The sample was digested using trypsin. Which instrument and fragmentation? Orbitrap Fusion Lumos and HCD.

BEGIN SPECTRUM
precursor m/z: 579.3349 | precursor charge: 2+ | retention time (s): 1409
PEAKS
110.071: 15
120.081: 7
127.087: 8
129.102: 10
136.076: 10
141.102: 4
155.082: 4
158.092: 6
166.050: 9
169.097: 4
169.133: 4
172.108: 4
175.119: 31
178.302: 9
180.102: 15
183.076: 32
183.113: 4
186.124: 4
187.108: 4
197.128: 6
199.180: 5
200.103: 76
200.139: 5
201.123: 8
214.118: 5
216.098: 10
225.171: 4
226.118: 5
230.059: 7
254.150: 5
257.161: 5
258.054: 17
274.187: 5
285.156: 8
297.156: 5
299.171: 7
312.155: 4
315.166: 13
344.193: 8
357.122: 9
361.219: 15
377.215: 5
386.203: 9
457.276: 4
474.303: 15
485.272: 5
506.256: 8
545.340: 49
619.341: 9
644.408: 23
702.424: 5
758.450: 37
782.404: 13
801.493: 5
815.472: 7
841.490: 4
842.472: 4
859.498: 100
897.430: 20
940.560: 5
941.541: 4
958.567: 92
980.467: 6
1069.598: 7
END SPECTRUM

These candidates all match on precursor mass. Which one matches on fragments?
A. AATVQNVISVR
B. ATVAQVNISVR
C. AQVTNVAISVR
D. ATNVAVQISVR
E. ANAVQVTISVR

C

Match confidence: 99%
Peaks accounted for: [(158.09, "y1-NH3"), (169.10, "internal SV-H2O"), (172.11, "a2"), (175.12, "y1"), (183.08, "b2-NH3"), (183.11, "internal VT-H2O"), (186.12, "internal NV-CO"), (187.11, "internal SV"), (200.10, "b2"), (201.12, "internal VT"), (214.12, "internal NV"), (216.10, "internal TN"), (257.16, "y2-NH3"), (274.19, "y2"), (285.16, "internal NVA"), (297.16, "internal VTN-H2O"), (299.17, "b3"), (315.17, "internal VTN"), (344.19, "y3-NH3"), (361.22, "y3"), (386.20, "internal TNVA"), (457.28, "y4-NH3"), (474.30, "y4"), (545.34, "y5"), (644.41, "y6"), (758.45, "y7"), (841.49, "y8-H2O"), (842.47, "y8-NH3"), (859.50, "y8"), (940.56, "y9-H2O"), (941.54, "y9-NH3"), (958.57, "y9"), (1069.60, "y10-NH3")]